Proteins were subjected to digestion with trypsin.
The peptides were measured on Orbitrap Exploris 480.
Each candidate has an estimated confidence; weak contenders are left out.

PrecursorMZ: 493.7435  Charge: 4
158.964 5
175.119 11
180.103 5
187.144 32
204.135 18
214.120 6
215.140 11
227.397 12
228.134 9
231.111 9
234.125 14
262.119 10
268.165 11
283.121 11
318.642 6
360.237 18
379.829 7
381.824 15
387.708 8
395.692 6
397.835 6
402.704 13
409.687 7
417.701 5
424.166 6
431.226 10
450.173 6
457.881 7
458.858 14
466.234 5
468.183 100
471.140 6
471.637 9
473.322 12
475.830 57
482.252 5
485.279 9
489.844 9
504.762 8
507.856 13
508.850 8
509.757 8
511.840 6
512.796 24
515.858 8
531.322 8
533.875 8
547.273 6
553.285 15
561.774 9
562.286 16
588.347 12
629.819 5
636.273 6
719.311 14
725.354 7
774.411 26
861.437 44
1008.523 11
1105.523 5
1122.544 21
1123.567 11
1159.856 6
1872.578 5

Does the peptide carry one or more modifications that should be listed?
Nope.

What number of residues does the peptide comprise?
Residues: 18.

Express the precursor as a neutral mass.
Applying (m/z − 1.00728) × 4 yields 1970.945 Da.

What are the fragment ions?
{"175.119": "y1+ +R", "360.237": "y3+ +GK", "473.322": "y4+ +I", "588.347": "y5+ +D", "774.411": "y7+ +GE", "387.708": "y7++", "861.437": "y8+ +S", "431.226": "y8++", "1008.523": "y9+ +F", "504.762": "y9++", "1122.544": "y10+ +N", "561.774": "y10++", "468.183": "b4+", "283.121": "b5++ +P", "636.273": "b6+ +A", "318.642": "b6++", "1105.523": "y10-NH3+", "450.173": "b4-H2O+", "719.311": "b7-H2O+", "187.144": "internal-TI-CO", "215.140": "internal-TI", "228.134": "internal-IN", "234.125": "internal-NF-CO", "262.119": "internal-NF"}

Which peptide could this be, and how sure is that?
HTDNPATINFSGEDIGKR
Estimated confidence: 0.99

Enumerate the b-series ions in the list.
b4, b5 and b6.

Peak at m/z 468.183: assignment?
The identity of the m/z 468.183 peak is b4+: the first 4 residues (HTDN), charge 1+.

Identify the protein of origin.
Amino acid ABC transporter, amino acid-binding protein, putative (SPD_0540, A0A0H2ZR83), residues 158 to 175.